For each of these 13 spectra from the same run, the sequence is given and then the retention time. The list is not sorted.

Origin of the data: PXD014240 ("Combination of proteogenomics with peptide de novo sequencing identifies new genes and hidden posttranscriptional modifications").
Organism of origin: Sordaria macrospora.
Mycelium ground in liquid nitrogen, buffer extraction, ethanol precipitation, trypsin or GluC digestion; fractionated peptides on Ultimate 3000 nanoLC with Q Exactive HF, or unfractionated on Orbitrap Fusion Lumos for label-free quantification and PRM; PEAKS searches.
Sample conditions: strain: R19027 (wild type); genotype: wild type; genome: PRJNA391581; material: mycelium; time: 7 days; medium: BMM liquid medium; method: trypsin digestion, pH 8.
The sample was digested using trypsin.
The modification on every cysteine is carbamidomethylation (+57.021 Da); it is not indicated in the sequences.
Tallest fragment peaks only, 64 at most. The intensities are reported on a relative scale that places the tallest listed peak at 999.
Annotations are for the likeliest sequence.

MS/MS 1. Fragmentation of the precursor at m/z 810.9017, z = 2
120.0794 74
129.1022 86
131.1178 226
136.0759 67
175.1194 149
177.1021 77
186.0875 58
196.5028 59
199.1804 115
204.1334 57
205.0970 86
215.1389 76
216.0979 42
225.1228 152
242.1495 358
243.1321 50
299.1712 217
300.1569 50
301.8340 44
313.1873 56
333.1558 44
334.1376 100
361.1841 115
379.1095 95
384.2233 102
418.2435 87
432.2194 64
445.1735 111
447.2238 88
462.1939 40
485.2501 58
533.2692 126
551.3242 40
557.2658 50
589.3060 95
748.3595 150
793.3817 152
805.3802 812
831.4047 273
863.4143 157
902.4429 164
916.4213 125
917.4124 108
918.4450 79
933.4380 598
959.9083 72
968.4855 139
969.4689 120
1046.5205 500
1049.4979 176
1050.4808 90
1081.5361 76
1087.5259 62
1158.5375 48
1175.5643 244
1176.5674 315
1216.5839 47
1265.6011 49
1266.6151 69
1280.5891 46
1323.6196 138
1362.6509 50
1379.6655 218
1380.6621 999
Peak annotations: 175.1194: y1 +R | 361.1841: y3 +GE | 432.2194: y4 +A | 533.2692: y5 +T | 748.3595: y7 +SQ | 805.3802: y8 +G | 933.4380: y9 +Q | 1046.5205: y10 +L | 1175.5643: y11 +E | 1379.6655: y13 +GF | 242.1495: b2 +LQ | 299.1712: b3 +G | 916.4213: y9-NH3 | 1158.5375: y11-NH3 | 225.1228: b2-NH3 | 557.2658: b5-H2O | 177.1021: int. GF-CO | 186.0875: int. QG | 205.0970: int. GF | 215.1389: int. EL-CO | 216.0979: int. SQ | 243.1321: int. EL | 333.1558: int. QGF | 334.1376: int. GFE | 447.2238: int. GFEL | 120.0794: immonium F | 1176.5674: y11 isotope
Sequences that fit:
- LQGFELQGSQTAGER - very strong
Eluted at 39.9 min

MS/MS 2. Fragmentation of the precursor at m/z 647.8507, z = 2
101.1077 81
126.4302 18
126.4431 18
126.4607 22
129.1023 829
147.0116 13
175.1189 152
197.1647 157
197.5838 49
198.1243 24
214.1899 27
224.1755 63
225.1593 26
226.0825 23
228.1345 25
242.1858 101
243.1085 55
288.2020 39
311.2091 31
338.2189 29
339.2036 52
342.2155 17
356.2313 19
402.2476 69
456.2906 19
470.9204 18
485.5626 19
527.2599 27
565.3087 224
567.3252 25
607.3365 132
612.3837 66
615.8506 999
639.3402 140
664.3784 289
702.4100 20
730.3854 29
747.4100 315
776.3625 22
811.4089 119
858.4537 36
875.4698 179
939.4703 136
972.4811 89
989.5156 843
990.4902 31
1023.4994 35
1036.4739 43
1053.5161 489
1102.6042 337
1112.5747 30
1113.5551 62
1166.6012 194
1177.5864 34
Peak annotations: 175.1189: y1 +R | 288.2020: y2 +L | 402.2476: y3 +N | 565.3087: y4 +Y | 664.3784: y5 +V | 811.4089: y6 +M[+15.9949] | 939.4703: y7 +Q | 1053.5161: y8 +N | 527.2599: y8++ | 1166.6012: y9 +I | 242.1858: b2 +KI | 356.2313: b3 +N | 730.3854: b6 +QM[+15.9949]V | 747.4100: y6-CH4SO | 875.4698: y7-CH4SO | 989.5156: y8-CH4SO | 1036.4739: y8-NH3 | 1102.6042: y9-CH4SO | 224.1755: b2-H2O | 225.1593: b2-NH3 | 338.2189: b3-H2O | 339.2036: b3-NH3 | 567.3252: b5-CH4SO | 101.1077: a1 | 214.1899: a2 | 615.8506: p-CH4SO++ | 639.3402: p-NH3++
Sequences that fit:
- KINQM[+15.9949]VYNLR - very strong
Eluted at 18.2 min

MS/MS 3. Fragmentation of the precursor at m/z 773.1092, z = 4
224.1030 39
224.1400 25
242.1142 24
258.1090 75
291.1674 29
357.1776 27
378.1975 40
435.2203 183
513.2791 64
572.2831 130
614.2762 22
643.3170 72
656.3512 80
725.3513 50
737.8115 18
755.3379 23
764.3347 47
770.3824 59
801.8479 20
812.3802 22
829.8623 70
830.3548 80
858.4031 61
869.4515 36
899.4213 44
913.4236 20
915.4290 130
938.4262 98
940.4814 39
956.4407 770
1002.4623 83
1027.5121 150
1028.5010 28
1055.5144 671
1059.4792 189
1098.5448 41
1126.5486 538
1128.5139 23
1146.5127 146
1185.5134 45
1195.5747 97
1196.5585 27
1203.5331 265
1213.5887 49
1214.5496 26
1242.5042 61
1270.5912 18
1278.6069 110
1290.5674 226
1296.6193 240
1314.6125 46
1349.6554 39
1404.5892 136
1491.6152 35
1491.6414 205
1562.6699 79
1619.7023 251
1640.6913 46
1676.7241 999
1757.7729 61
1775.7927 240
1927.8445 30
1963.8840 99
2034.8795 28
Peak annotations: 291.1674: y3 +GSK | 378.1975: y4 +S | 435.2203: y5 +G | 572.2831: y6 +H | 643.3170: y7 +A | 858.4031: y9 +SQ | 915.4290: y10 +G | 1002.4623: y11 +S | 1059.4792: y12 +G | 1146.5127: y13 +S | 1203.5331: y14 +G | 1290.5674: y15 +S | 1491.6414: y17 +SN | 1562.6699: y18 +A | 1619.7023: y19 +G | 1676.7241: y20 +G | 1775.7927: y21 +V | 1963.8840: y23 +ST | 258.1090: b3 +DAA | 357.1776: b4 +V | 513.2791: b5 +R | 725.3513: b7 +PD | 812.3802: b8 +S | 899.4213: b9 +S | 956.4407: b10 +G | 1055.5144: b11 +V | 1126.5486: b12 +A | 1213.5887: b13 +S | 1314.6125: b14 +T | 1128.5139: y13-H2O | 1185.5134: y14-H2O | 737.8115: y17-NH3++ | 801.8479: y19-NH3++ | 829.8623: y20-H2O++ | 830.3548: y20-NH3++ | 1757.7729: y21-H2O | 938.4262: b10-H2O | 1195.5747: b13-H2O | 1196.5585: b13-NH3 | 1296.6193: b14-H2O | 1027.5121: a11
Sequences that fit:
- DAAVRPDSSGVASTVGGASNSGSGSGSQAHGSGSK - very strong
Eluted at 19.0 min

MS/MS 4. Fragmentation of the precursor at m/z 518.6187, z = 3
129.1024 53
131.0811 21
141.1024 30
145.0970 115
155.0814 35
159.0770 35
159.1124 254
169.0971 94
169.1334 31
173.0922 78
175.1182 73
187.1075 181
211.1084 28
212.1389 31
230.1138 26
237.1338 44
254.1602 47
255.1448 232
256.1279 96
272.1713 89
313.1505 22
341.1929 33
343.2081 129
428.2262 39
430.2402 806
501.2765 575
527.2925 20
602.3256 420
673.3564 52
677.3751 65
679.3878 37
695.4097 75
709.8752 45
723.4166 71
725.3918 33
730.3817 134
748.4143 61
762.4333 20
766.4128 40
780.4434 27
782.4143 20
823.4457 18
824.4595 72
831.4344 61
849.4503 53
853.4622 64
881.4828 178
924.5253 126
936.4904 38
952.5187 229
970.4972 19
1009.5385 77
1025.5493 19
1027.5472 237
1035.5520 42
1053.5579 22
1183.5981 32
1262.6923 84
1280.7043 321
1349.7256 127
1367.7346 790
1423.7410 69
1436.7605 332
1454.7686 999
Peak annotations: 175.1182: y1 +R | 272.1713: y2 +P | 343.2081: y3 +A | 430.2402: y4 +S | 501.2765: y5 +A | 602.3256: y6 +T | 673.3564: y7 +A | 730.3817: y8 +G | 831.4344: y9 +T | 1027.5472: y11 +PV | 1280.7043: y13 +PR | 1367.7346: y14 +S | 1454.7686: y15 +S | 187.1075: b2 +VS | 527.2925: b5 +SPR | 723.4166: b7 +PV | 824.4595: b8 +T | 881.4828: b9 +G | 952.5187: b10 +A | 1053.5579: b11 +T | 254.1602: y2-H2O | 255.1448: y2-NH3 | 1009.5385: y11-H2O | 1262.6923: y13-H2O | 1349.7256: y14-H2O | 1436.7605: y15-H2O | 169.0971: b2-H2O | 256.1279: b3-H2O | 1035.5520: b11-H2O | 159.1124: a2 | 924.5253: a10 | 131.0811: int. TG-CO | 145.0970: int. AT-CO | 155.0814: int. AT-H2O | 159.0770: int. TG | 173.0922: int. AT | 230.1138: int. TGA | 341.1929: int. SPR | 428.2262: int. SSPR
Sequences that fit:
- VSSPRPVTGATASAPR - very strong
Eluted at 14.0 min

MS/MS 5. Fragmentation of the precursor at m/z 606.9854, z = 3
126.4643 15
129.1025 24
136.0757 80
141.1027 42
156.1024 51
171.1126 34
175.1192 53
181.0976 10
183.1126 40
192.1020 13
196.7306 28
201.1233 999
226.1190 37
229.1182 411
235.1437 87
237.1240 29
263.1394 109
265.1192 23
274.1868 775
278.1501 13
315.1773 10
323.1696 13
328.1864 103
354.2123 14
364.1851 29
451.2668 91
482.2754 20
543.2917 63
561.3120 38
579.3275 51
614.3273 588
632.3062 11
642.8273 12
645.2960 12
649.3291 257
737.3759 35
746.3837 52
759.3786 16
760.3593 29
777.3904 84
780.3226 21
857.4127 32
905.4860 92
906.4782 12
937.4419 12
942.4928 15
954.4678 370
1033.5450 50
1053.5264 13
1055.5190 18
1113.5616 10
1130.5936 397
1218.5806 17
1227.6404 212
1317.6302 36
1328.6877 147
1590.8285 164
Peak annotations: 175.1192: y1 +R | 274.1868: y2 +V | 649.3291: y5 +PYD | 777.3904: y6 +Q | 905.4860: y7 +K | 1033.5450: y8 +Q | 1130.5936: y9 +P | 1227.6404: y10 +P | 614.3273: y10++ | 1328.6877: y11 +T | 746.3837: y12++ +Y | 1590.8285: y13 +V | 229.1182: b2 +DI | 328.1864: b3 +V | 632.3062: y5-NH3 | 759.3786: y6-H2O | 760.3593: y6-NH3 | 1113.5616: y9-NH3 | 737.3759: y12-H2O++ | 201.1233: a2 | 226.1190: int. PQ | 235.1437: int. VY-CO | 237.1240: int. YT-CO | 263.1394: int. VY | 265.1192: int. YT | 323.1696: int. PPQ | 354.2123: int. PQK | 364.1851: int. VYT | 451.2668: int. PPQK | 482.2754: int. PQKQ | 579.3275: int. PPQKQ | 136.0757: immonium Y
Sequences that fit:
- DIVYTPPQKQPYDVR - very strong
Eluted at 40.2 min

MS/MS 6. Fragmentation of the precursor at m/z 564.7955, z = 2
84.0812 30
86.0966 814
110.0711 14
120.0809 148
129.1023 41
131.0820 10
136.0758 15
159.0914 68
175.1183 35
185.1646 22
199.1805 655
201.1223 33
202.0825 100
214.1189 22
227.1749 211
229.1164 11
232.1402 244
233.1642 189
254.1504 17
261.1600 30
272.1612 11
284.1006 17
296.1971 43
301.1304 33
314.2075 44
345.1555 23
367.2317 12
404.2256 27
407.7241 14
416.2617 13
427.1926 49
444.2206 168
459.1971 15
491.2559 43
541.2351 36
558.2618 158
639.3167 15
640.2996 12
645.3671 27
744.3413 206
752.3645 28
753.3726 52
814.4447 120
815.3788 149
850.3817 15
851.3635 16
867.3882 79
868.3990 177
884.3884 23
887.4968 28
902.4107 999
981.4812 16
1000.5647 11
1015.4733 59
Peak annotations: 175.1183: y1 +R | 232.1402: y2 +G | 444.2206: y4 +PD | 558.2618: y5 +N | 744.3413: y6 +W | 815.3788: y7 +A | 902.4107: y8 +S | 227.1749: b2 +II | 314.2075: b3 +S | 427.1926: y4-NH3 | 541.2351: y5-NH3 | 296.1971: b3-H2O | 367.2317: b4-H2O | 199.1805: a2 | 201.1223: int. IS | 254.1504: int. ISA-H2O | 272.1612: int. ISA | 301.1304: int. WN | 345.1555: int. SAW | 459.1971: int. SAWN | 86.0966: immonium L/I | 159.0914: immonium W
Sequences that fit:
- IISAWNPDGR - very strong
Eluted at 38.8 min

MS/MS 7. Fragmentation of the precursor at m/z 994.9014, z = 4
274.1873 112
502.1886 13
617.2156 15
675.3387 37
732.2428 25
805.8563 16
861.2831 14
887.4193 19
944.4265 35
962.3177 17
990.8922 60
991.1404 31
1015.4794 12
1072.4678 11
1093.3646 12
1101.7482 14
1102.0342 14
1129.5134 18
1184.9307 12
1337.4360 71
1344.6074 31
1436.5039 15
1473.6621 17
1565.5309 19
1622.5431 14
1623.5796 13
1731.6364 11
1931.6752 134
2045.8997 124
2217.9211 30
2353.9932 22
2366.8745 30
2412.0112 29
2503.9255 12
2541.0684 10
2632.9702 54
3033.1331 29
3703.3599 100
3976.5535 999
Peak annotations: 274.1873: y2 +VR | 675.3387: y7 | 887.4193: y9 +PD | 944.4265: y10 +G | 1015.4794: y11 +A | 1129.5134: y13 +GG | 1344.6074: y16 +GGT | 1473.6621: y17 +E | 805.8563: y18++ +H | 2045.8997: y22 | 2217.9211: y24 +GD | 2412.0112: y26 +GH | 2541.0684: y27 +E | 502.1886: b4 | 617.2156: b5 +D | 732.2428: b6 +D | 861.2831: b7 +E | 962.3177: b8 +T | 1093.3646: b9 +M | 1337.4360: b11 +ED | 1436.5039: b12 +V | 1565.5309: b13 +E | 1931.6752: b17 | 2366.8745: b21 | 2503.9255: b22 +H | 2632.9702: b23 +E | 3033.1331: b29 | 3703.3599: b37 | 1072.4678: y23-NH3++ | 3976.5535: p
Sequences that fit:
- RDDDDDETMEDVEGHGDPNSHHEGGTGGAGPDATGGDVR - very strong
Eluted at 22.6 min

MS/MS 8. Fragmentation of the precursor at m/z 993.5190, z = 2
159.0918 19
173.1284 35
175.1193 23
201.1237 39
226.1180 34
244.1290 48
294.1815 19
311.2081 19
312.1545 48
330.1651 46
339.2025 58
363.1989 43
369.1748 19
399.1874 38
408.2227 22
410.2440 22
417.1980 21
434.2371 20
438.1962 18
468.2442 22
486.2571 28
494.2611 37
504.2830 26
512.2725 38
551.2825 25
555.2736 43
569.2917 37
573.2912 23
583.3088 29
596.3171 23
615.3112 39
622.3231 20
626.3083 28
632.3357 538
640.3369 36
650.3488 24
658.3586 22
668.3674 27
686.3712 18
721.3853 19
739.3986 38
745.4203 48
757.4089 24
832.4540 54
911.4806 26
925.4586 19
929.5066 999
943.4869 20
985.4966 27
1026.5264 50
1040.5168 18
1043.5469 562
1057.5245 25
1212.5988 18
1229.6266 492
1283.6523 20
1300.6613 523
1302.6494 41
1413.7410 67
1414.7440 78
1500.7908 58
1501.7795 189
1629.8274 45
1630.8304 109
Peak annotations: 175.1193: y1 +R | 363.1989: y3 +ST | 434.2371: y4 +A | 632.3357: y6 +PT | 745.4203: y7 +L | 832.4540: y8 +S | 929.5066: y9 +P | 1043.5469: y10 +N | 1229.6266: y11 +W | 615.3112: y11++ | 1300.6613: y12 +A | 1413.7410: y13 +I | 1500.7908: y14 +S | 1629.8274: y15 +E | 244.1290: b3 +GVS | 486.2571: b5 +IE | 573.2912: b6 +S | 686.3712: b7 +I | 757.4089: b8 +A | 943.4869: b9 +W | 1057.5245: b10 +N | 1026.5264: y10-NH3 | 1212.5988: y11-NH3 | 1283.6523: y12-NH3 | 226.1180: b3-H2O | 339.2025: b4-H2O | 468.2442: b5-H2O | 555.2736: b6-H2O | 668.3674: b7-H2O | 739.3986: b8-H2O | 1040.5168: b10-NH3 | 173.1284: int. SI-CO | 201.1237: int. SI | 312.1545: int. SIE-H2O | 330.1651: int. SIE | 417.1980: int. SIES | 159.0918: immonium W | 1414.7440: y13 isotope
Sequences that fit:
- GVSIESIAWNPSLPTASTR - very strong
Eluted at 74.3 min

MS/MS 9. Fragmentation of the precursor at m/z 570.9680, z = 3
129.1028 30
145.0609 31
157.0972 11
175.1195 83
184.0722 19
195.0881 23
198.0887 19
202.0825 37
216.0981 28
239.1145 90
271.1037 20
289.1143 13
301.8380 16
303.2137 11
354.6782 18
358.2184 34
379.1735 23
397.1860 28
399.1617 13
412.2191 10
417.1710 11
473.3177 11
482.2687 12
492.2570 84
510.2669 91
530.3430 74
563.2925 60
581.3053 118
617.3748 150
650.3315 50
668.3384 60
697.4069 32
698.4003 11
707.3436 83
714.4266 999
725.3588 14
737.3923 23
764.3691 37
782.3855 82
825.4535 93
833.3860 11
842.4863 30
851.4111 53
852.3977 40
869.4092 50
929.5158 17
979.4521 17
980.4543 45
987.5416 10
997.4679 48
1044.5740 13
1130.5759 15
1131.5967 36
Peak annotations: 175.1195: y1 +R | 303.2137: y2 +K | 473.3177: y4 +GI | 530.3430: y5 +G | 617.3748: y6 +S | 714.4266: y7 +P | 842.4863: y8 +Q | 929.5158: y9 +S | 239.1145: b2 +HT | 397.1860: b4 +AS | 510.2669: b5 +I | 581.3053: b6 +A | 668.3384: b7 +S | 725.3588: b8 +G | 782.3855: b9 +G | 869.4092: b10 +S | 997.4679: b11 +Q | 697.4069: y7-NH3 | 825.4535: y8-NH3 | 379.1735: b4-H2O | 492.2570: b5-H2O | 563.2925: b6-H2O | 650.3315: b7-H2O | 707.3436: b8-H2O | 764.3691: b9-H2O | 851.4111: b10-H2O | 979.4521: b11-H2O | 980.4543: b11-NH3 | 145.0609: int. SG | 184.0722: int. SGG-H2O | 198.0887: int. SQ-H2O | 202.0825: int. SGG | 216.0981: int. SQ | 289.1143: int. SGGS | 412.2191: int. PSGGI
Sequences that fit:
- HTASIASGGSQPSGGIKR - very strong
Eluted at 6.1 min

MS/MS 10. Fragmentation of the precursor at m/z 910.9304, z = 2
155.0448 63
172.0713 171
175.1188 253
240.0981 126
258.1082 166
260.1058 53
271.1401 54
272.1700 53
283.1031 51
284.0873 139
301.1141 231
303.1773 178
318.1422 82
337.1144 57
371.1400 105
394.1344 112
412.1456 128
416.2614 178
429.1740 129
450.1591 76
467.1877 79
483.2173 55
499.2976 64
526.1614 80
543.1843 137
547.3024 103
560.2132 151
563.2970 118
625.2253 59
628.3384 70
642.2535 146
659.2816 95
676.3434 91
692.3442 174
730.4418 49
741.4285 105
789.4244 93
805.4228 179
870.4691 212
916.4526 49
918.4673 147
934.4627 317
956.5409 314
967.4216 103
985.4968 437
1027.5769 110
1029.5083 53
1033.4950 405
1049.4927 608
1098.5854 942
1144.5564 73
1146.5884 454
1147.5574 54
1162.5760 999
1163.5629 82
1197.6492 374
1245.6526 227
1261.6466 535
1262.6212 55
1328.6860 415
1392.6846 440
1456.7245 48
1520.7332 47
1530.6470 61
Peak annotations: 175.1188: y1 +R | 303.1773: y2 +Q | 416.2614: y3 +L | 563.2970: y4 +M[+15.9949] | 692.3442: y5 +E | 805.4228: y6 +L | 934.4627: y7 +E | 1049.4927: y8 +D | 1162.5760: y9 +L | 1261.6466: y10 +V | 1392.6846: y11 +M | 1520.7332: y12 +Q | 172.0713: b2 +GN | 301.1141: b3 +E | 429.1740: b4 +Q | 560.2132: b5 +M | 659.2816: b6 +V | 499.2976: y4-CH4SO | 628.3384: y5-CH4SO | 741.4285: y6-CH4SO | 870.4691: y7-CH4SO | 916.4526: y7-H2O | 985.4968: y8-CH4SO | 1098.5854: y9-CH4SO | 1144.5564: y9-H2O | 1197.6492: y10-CH4SO | 1328.6860: y11-CH4SO | 155.0448: b2-NH3 | 283.1031: b3-H2O | 284.0873: b3-NH3 | 412.1456: b4-NH3 | 543.1843: b5-NH3 | 642.2535: b6-NH3 | 240.0981: int. EQ-H2O | 258.1082: int. EQ | 260.1058: int. QM
Sequences that fit:
- GNEQMVLDELEM[+15.9949]LQR - very strong
Eluted at 78.5 min

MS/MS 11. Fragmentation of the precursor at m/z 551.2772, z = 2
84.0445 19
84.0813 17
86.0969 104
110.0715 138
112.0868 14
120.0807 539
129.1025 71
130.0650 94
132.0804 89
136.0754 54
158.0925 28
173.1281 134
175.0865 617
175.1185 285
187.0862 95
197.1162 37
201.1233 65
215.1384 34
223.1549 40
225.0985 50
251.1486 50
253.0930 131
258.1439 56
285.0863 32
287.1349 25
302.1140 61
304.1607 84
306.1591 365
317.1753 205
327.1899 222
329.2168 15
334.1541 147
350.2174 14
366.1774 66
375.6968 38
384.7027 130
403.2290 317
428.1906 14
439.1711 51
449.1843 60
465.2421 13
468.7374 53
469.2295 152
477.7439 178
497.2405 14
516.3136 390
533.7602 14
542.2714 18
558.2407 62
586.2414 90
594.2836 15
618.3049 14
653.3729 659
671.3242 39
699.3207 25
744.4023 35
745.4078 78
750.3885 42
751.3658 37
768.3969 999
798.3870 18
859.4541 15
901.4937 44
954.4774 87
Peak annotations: 175.1185: y1 +R | 304.1607: y2 +E | 403.2290: y3 +V | 516.3136: y4 +I | 653.3729: y5 +H | 327.1899: y5++ | 768.3969: y6 +D | 384.7027: y6++ | 954.4774: y7 +W | 477.7439: y7++ | 334.1541: b2 +FW | 449.1843: b3 +D | 586.2414: b4 +H | 699.3207: b5 +I | 798.3870: b6 +V | 158.0925: y1-NH3 | 287.1349: y2-NH3 | 750.3885: y6-H2O | 751.3658: y6-NH3 | 375.6968: y6-H2O++ | 468.7374: y7-H2O++ | 469.2295: y7-NH3++ | 306.1591: a2 | 558.2407: a4 | 671.3242: a5 | 542.2714: p-H2O++ | 223.1549: int. HI-CO | 225.0985: int. DH-CO | 251.1486: int. HI | 253.0930: int. DH | 302.1140: int. WD | 350.2174: int. HIV | 366.1774: int. DHI | 439.1711: int. WDH | 465.2421: int. DHIV | 84.0445: immonium E-H2O | 86.0969: immonium L/I | 110.0715: immonium H | 112.0868: immonium R-NH3 | 120.0807: immonium F
Sequences that fit:
- FWDHIVER - very strong
Eluted at 35.0 min

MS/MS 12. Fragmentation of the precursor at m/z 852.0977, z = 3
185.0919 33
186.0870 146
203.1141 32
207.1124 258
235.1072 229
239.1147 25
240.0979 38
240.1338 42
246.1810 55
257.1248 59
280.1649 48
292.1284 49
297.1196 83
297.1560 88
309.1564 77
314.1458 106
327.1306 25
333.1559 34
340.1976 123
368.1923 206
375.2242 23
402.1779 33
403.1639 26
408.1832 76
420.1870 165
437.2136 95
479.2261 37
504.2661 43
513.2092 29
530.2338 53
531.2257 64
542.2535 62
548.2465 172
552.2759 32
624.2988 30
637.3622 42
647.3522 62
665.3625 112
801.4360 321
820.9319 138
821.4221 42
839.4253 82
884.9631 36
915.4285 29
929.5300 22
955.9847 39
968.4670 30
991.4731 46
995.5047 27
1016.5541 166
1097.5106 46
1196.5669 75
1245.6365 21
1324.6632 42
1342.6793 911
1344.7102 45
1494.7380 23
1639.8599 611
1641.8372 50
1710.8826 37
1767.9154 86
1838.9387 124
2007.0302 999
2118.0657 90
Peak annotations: 246.1810: y2 +VK | 375.2242: y3 +E | 504.2661: y4 +E | 801.4360: y7 +PTV | 929.5300: y8 +K | 1016.5541: y9 +S | 1245.6365: y11 +ND | 1342.6793: y12 +P | 1639.8599: y15 +PSL | 1710.8826: y16 +A | 1767.9154: y17 +G | 1838.9387: y18 +A | 2007.0302: y20 +PA | 235.1072: b2 +SF | 292.1284: b3 +G | 420.1870: b4 +Q | 548.2465: b5 +Q | 915.4285: b10 | 1324.6632: y12-H2O | 995.5047: y20-NH3++ | 2118.0657: y21-NH3 | 402.1779: b4-H2O | 403.1639: b4-NH3 | 530.2338: b5-H2O | 531.2257: b5-NH3 | 207.1124: a2 | 185.0919: int. PS | 186.0870: int. GQ | 240.1338: int. PAA | 257.1248: int. QQ | 297.1560: int. QPA | 314.1458: int. GQQ | 327.1306: int. PND | 333.1559: int. FGQ | 368.1923: int. QPAA | 542.2535: int. PNDSK | 624.2988: int. PSLPND
Sequences that fit:
- SFGQQPAAGAPSLPNDSKPTVEEVK - very strong
Eluted at 42.5 min

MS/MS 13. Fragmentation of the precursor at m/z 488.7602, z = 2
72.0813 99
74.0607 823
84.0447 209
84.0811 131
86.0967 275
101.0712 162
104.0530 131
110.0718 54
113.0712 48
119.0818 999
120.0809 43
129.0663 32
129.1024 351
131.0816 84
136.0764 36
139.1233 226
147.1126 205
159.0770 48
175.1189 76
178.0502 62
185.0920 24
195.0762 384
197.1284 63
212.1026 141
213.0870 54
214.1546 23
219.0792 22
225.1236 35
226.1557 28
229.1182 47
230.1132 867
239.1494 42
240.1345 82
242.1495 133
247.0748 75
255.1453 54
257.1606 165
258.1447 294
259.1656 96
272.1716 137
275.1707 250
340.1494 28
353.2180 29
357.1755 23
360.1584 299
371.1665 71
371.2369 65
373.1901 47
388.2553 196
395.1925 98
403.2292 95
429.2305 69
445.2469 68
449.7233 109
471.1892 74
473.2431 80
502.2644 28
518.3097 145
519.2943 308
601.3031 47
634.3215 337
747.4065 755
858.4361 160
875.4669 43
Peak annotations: 147.1126: y1 +K | 275.1707: y2 +Q | 388.2553: y3 +L | 519.2943: y4 +M | 634.3215: y5 +D | 747.4065: y6 +L | 875.4669: y7 +Q | 230.1132: b2 +TQ | 129.1024: y1-H2O | 257.1606: y2-H2O | 258.1447: y2-NH3 | 502.2644: y4-NH3 | 858.4361: y7-NH3 | 429.2305: y7-H2O++ | 212.1026: b2-H2O | 213.0870: b2-NH3 | 74.0607: a1 | 214.1546: int. QL-CO | 219.0792: int. DM-CO | 229.1182: int. LD | 242.1495: int. QL | 247.0748: int. DM | 357.1755: int. QLD | 360.1584: int. LDM | 373.1901: int. MLQ | 473.2431: int. LDML | 84.0447: immonium Q-NH3 | 84.0811: immonium K-NH3 | 86.0967: immonium L/I | 101.0712: immonium Q | 104.0530: immonium M
Sequences that fit:
- TQLDMLQK - very strong
Eluted at 29.7 min